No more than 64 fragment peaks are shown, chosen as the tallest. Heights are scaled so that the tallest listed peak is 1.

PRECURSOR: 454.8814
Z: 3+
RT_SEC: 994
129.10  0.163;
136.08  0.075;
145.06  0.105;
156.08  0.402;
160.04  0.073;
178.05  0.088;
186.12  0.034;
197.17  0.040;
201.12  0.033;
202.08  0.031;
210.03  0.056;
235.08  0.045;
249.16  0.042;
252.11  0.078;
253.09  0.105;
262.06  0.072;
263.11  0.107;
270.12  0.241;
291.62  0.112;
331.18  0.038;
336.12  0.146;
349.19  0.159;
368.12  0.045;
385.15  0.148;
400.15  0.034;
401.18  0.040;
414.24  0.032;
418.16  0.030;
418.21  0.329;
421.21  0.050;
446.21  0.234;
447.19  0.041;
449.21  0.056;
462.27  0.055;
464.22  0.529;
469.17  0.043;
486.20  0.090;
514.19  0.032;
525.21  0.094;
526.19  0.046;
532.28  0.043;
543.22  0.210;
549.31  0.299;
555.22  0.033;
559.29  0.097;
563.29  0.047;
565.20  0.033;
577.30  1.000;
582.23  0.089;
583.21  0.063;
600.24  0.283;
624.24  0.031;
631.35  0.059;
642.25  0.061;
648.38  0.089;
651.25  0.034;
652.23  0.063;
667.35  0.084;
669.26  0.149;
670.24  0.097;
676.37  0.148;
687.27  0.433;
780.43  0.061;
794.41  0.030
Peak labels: 156.08 is y1 +H, 270.12 is y2 +N, 385.15 is y3 +D, 486.20 is y4 +T, 543.22 is y5 +G, 600.24 is y6 +G, 687.27 is y7 +S, 186.12 is b2 +KG, 349.19 is b3 +Y, 464.22 is b4 +D, 577.30 is b5 +I, 676.37 is b6 +V, 252.11 is y2-18, 253.09 is y2-17, 368.12 is y3-17, 469.17 is y4-17, 525.21 is y5-18, 526.19 is y5-17, 263.11 is y5-18(2+), 582.23 is y6-18, 583.21 is y6-17, 291.62 is y6-18(2+), 669.26 is y7-18, 670.24 is y7-17, 331.18 is b3-18, 446.21 is b4-18, 447.19 is b4-17, 559.29 is b5-18, 549.31 is a5, 648.38 is a6, 449.21 is prec-17(3+), 145.06 is int. SG, 202.08 is int. SGG, 336.12 is int. GYD, 136.08 is Imm-Y
Peptide call: KGYDIVSGGTDNH - firm
Intensity explained: 77%
Protein: Serine hydroxymethyltransferase (glyA, A0A2C9CE24)
Protein positions: 299-311
Taxon: Kuenenia stuttgartiensis
Termini: one end was not made by the enzyme

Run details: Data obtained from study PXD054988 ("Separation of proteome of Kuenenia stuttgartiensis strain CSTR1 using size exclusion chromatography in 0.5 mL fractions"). Material from Candidatus Kuenenia stuttgartensis was analysed. Enzyme: trypsin. The fragmentation method was HCD, and the measurements were made on Orbitrap Fusion.